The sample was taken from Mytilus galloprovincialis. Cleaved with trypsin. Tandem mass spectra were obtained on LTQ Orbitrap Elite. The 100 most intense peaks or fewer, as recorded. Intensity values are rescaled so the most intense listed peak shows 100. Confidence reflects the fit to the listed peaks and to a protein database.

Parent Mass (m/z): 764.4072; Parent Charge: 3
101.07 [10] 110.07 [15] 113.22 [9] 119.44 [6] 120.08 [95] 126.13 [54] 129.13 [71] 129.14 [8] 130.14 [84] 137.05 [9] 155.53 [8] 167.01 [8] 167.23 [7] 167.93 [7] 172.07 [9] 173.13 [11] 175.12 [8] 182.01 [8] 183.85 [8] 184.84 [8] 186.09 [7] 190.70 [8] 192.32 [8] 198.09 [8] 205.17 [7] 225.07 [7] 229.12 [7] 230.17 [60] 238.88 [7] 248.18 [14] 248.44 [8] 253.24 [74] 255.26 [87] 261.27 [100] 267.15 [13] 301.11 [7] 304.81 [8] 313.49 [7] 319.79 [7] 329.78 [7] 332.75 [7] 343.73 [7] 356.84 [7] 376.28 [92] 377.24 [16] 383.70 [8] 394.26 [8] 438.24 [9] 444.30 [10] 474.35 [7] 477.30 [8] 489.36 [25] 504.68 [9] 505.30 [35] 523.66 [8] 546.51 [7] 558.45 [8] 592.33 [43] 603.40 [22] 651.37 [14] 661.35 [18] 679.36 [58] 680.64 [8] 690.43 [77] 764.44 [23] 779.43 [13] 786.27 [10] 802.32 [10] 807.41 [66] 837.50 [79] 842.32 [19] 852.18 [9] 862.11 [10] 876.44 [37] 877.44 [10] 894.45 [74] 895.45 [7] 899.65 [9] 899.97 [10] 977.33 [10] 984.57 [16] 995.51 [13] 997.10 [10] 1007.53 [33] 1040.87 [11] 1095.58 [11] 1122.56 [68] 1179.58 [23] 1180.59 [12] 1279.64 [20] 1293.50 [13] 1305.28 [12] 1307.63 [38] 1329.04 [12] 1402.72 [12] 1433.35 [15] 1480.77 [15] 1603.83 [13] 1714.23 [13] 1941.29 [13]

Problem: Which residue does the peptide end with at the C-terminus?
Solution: Residue: lysine (K).

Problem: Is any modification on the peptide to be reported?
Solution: Yes (a TMT 6/10/11-plex tag on the N-terminus and a TMT 6/10/11-plex tag on K16).

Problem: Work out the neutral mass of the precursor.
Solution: It comes to 2290.200 Da, via (m/z − 1.00728) × 3.

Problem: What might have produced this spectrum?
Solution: (tmt)-FQSSQSLDGQFFSNIK(tmt), secure

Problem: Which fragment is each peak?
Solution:
376.28,y1
489.36,y2
603.40,y3
690.43,y4
837.50,y5
984.57,y6
377.24,b1
505.30,b2
592.33,b3
679.36,b4
807.41,b5
894.45,b6
1007.53,b7
1122.56,b8
1179.58,b9
1307.63,b10
661.35,b4-H2O
876.44,b6-H2O
477.30,a2
651.37,a4
1279.64,a10
186.09,internal GQ
229.12,internal LD
301.11,internal DGQ
101.07,imm(Q)
120.08,imm(F)
230.17,tag ion
126.13,reporter
129.13,reporter
129.14,reporter
130.14,reporter
877.44,b6-H2O M+1
895.45,b6 M+1
1180.59,b9 M+1

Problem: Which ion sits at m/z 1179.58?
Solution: m/z 1179.58 is b9: the first 9 residues (FQSSQSLDG), charge 1+.

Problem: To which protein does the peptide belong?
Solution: Uncharacterized protein (MGAL_10B039392, A0A8B6ENM9), residues 224 to 239.

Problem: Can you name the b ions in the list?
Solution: b1, b2, b3, b4, b5, b6, b7, b8, b9 and b10.